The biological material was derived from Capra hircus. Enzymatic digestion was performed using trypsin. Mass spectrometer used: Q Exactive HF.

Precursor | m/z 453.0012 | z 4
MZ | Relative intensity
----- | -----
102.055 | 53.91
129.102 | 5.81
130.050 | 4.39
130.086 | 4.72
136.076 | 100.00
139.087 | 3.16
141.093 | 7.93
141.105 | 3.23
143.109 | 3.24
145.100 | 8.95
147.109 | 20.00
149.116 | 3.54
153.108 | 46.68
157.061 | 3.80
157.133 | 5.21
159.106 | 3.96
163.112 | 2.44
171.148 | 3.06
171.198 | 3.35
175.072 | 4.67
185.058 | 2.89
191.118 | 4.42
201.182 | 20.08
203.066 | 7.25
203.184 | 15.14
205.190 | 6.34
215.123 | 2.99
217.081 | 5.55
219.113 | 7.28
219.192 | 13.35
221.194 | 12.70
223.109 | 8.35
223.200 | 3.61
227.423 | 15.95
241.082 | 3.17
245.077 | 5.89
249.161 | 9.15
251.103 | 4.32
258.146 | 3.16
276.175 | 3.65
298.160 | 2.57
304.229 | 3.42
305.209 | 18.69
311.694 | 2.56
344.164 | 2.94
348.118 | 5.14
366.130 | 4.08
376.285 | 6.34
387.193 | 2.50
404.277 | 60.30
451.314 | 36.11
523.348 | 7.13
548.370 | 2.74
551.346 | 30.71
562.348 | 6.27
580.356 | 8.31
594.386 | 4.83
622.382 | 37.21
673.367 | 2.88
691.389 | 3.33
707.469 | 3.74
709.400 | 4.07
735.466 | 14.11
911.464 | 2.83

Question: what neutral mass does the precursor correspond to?
1807.976 Da, from (m/z − 1.00728) × 4.

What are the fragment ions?
- 102.055: Imm-E
- 136.076: Imm-Y
- 175.072: int SD-CO
- 191.118: int FA-CO
- 203.066: int SD
- 217.081: int DE-CO
- 219.113: int FA
- 245.077: int DE
- 251.103: int YS
- 305.209: whole tag
- 376.285: a1
- 404.277: b1
- 451.314: y1
- 523.348: a2
- 551.346: b2
- 562.348: y2-H2O
- 580.356: y2
- 594.386: a3
- 622.382: b3
- 691.389: y3-H2O
- 707.469: a4
- 709.400: y3
- 735.466: b4
- 911.464: y5

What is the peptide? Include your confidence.
[iTRAQ8plex]-VFALYSDEEK[iTRAQ8plex]
Reliability: almost certain
Alternatives: none in contention